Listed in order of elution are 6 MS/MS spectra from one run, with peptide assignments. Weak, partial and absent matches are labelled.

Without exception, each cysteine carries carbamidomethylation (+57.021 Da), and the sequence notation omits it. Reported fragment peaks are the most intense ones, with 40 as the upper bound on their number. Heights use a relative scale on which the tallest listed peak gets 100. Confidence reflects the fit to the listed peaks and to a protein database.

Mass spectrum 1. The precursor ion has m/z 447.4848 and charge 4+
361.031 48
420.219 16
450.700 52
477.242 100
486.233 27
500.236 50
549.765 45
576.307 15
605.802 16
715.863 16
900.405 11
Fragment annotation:
mz,ion
420.22,y4+
477.24,y5+
576.31,y6+
900.41,b8+
450.70,b8++
500.24,b9++
549.77,b10++
Suggested sequence: MDKSSVHDVVLVGGSTR
Confidence: fairly confident
Modifications: none | Precursor mass error: +3.2 ppm | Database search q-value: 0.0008

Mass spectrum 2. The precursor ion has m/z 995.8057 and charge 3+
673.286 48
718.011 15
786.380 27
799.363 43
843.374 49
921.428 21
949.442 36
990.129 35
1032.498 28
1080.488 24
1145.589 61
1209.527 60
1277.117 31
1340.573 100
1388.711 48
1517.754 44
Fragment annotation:
mz,ion
1032.50,y9+
1145.59,y10+
1388.71,y13+
1517.75,y14+
786.38,b7+
949.44,b8+
1080.49,b9+
1209.53,b10+
1340.57,b11+
799.36,b13++
990.13,p-NH3+++
Suggested sequence: TREGNDLYMEMKESGVINEQNLAESK
Confidence: tentative
Other possibilities: TREGNDLYMEMKESGVINEQNIAESK (tentative)

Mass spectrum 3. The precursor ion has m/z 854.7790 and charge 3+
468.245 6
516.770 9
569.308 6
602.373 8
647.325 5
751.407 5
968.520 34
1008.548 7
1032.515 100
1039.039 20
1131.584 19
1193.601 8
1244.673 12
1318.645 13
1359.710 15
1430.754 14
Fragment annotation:
mz,ion
602.37,y5+
1032.52,y9+
516.77,y9++
1131.58,y10+
1244.67,y11+
1359.71,y12+
1430.75,y13+
1039.04,y19++
1318.65,b13+
968.52,y9-CH4SO+
468.25,b5-H2O+
Suggested sequence: LGSEVTVVEFAADIVPAM[Oxidation]DGEIRK
Confidence: fairly confident
Modifications: oxidation on M18 | Precursor mass error: +4.1 ppm | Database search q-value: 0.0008

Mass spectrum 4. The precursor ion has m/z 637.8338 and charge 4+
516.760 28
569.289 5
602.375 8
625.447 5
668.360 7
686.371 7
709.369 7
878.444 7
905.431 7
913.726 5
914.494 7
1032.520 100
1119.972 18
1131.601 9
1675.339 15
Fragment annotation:
mz,ion
602.38,y5+
1032.52,y9+
516.76,y9++
1131.60,y10+
686.37,b7+
914.49,b9+
569.29,b6-H2O+
668.36,b7-H2O+
Suggested sequence: LGSEVTVVEFAGDIVPSMDGEIRK
Confidence: tentative

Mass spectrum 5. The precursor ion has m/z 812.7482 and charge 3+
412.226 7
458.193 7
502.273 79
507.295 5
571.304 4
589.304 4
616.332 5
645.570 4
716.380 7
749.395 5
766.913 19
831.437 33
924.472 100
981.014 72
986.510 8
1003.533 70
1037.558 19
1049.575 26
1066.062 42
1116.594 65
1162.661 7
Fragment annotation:
mz,ion
1003.53,y8+
502.27,y8++
616.33,y10++
716.38,y12++
766.91,y13++
831.44,y14++
924.47,y15++
981.01,y16++
1037.56,y17++
1066.06,y18++
1116.59,y19++
589.30,b6+
986.51,y8-NH3+
Suggested sequence: GM[Oxidation]TGLLWETSLLDPEEGIRFR
Confidence: confident
Modifications: oxidation on M2 | Precursor mass error: +3.0 ppm | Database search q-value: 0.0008

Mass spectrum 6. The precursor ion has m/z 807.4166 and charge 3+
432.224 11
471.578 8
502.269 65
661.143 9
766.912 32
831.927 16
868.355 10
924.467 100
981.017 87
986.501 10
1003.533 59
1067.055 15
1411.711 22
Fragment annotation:
mz,ion
1003.53,y8+
502.27,y8++
766.91,y13++
924.47,y15++
981.02,y16++
986.50,y8-NH3+
Suggested sequence: GMTGLLWETSLLDPEEGIRFR
Confidence: tentative

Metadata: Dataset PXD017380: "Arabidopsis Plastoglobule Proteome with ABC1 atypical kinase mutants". The sample under study is from Arabidopsis thaliana. Experimental condition: strain: Col-0; time: 2.5 weeks growth; medium: soil, 16 hour photoperiod. The protease used was trypsin. MS/MS acquired on Q Exactive.